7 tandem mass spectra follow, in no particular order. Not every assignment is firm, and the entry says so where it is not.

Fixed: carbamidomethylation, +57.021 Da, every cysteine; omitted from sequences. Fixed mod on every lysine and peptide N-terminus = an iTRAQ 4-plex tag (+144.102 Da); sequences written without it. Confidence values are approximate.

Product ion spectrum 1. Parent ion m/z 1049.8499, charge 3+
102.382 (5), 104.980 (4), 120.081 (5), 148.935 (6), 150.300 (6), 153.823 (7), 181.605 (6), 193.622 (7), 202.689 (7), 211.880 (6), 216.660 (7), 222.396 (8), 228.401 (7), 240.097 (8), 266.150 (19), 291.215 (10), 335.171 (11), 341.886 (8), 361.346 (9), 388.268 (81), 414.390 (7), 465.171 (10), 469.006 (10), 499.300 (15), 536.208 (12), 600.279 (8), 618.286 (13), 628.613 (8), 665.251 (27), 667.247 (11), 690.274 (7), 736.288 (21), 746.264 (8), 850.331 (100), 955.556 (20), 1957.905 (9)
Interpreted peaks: no ion series assigned
Top hit: unknown

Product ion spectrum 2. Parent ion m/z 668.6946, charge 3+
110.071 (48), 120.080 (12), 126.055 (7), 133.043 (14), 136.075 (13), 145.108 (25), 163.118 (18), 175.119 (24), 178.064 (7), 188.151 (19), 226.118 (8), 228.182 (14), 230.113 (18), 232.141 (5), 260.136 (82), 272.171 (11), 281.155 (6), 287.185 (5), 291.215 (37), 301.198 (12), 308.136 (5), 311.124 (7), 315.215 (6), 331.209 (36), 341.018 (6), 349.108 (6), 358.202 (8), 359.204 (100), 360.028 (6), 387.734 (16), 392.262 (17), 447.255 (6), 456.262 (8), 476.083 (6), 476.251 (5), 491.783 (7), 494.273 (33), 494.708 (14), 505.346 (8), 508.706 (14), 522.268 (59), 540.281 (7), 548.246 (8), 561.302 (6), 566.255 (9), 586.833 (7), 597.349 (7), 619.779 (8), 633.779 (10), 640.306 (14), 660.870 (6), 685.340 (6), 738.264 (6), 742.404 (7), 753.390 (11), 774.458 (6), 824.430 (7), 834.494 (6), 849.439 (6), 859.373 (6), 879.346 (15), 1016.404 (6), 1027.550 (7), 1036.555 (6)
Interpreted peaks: no ion series assigned
Top hit: no reliable match

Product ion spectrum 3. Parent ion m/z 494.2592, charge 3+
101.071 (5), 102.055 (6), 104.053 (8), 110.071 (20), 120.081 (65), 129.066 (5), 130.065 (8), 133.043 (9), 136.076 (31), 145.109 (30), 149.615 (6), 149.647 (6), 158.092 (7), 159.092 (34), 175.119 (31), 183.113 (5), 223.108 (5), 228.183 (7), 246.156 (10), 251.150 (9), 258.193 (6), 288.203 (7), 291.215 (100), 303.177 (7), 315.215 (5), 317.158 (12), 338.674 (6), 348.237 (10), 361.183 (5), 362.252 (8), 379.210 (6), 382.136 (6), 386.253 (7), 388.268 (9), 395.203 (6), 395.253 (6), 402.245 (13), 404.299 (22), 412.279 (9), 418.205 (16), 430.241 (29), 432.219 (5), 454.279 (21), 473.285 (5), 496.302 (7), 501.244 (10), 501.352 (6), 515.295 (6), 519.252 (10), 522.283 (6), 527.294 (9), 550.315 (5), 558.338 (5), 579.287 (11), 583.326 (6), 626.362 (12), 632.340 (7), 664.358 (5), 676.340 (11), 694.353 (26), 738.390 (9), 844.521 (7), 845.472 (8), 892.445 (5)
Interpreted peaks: no ion series assigned
Top hit: no confident match

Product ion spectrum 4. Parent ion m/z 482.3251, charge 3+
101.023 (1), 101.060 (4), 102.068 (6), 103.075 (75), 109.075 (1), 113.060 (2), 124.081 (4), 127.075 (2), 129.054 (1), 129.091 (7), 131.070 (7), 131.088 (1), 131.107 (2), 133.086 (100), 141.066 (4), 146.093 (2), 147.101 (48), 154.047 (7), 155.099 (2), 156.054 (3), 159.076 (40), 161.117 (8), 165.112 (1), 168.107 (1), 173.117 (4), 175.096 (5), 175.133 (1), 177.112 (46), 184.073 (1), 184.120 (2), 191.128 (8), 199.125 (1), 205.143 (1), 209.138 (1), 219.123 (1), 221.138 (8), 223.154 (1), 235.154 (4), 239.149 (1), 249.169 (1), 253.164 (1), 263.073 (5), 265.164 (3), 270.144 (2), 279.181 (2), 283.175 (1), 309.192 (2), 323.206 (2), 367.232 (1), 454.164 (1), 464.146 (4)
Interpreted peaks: no ion series assigned
Top hit: unassigned

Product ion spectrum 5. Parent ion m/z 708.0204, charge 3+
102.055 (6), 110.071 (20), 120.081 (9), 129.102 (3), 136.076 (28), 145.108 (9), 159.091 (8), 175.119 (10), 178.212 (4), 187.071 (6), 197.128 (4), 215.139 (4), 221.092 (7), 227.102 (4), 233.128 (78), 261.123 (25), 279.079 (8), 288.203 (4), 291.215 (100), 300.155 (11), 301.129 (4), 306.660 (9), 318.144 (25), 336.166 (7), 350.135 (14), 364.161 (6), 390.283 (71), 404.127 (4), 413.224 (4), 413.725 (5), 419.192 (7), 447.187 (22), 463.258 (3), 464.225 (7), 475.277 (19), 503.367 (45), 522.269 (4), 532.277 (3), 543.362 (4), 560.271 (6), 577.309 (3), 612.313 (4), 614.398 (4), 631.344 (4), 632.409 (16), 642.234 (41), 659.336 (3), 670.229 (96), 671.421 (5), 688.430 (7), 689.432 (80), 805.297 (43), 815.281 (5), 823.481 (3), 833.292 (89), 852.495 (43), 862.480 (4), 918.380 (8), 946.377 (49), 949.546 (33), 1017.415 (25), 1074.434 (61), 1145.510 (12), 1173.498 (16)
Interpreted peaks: no ion series assigned
Top hit: not identified

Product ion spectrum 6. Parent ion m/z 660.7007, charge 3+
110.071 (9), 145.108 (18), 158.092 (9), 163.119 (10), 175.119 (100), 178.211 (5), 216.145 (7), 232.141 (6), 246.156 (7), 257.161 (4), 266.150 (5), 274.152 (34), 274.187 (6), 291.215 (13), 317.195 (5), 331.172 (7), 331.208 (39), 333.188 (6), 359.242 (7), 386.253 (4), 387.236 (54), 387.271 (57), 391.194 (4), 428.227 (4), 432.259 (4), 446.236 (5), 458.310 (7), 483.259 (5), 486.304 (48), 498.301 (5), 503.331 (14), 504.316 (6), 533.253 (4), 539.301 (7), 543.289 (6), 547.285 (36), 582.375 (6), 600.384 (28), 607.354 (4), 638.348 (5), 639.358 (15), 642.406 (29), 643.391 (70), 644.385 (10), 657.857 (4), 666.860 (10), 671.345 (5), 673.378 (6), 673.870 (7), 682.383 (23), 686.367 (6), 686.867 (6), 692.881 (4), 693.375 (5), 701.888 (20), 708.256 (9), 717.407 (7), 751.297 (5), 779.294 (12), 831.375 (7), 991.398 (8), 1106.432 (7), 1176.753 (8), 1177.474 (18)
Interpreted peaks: no ion series assigned
Top hit: unassigned

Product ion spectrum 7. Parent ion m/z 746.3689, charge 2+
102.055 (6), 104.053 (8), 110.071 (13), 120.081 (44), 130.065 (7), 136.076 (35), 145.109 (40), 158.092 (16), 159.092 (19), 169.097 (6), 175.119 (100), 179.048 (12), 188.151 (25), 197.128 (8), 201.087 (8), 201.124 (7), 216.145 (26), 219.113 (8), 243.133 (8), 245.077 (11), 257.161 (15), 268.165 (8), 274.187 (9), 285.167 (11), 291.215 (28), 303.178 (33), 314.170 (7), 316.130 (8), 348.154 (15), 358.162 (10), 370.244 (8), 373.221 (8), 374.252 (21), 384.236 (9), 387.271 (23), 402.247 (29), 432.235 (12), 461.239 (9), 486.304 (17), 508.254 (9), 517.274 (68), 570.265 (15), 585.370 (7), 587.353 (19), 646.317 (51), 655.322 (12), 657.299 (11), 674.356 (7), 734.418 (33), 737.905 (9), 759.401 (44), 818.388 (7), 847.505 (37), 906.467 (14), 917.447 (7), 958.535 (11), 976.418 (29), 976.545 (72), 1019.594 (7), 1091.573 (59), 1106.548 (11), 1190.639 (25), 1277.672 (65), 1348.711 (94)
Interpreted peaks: no ion series assigned
Top hit: unidentified

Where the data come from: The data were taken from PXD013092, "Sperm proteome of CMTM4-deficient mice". Material from Mus musculus was analysed. Sample details: material: sperm; itraq mix: Cmtm4 knockout and wild type. Enzymatic digestion was performed using trypsin. Source instrument: Q Exactive.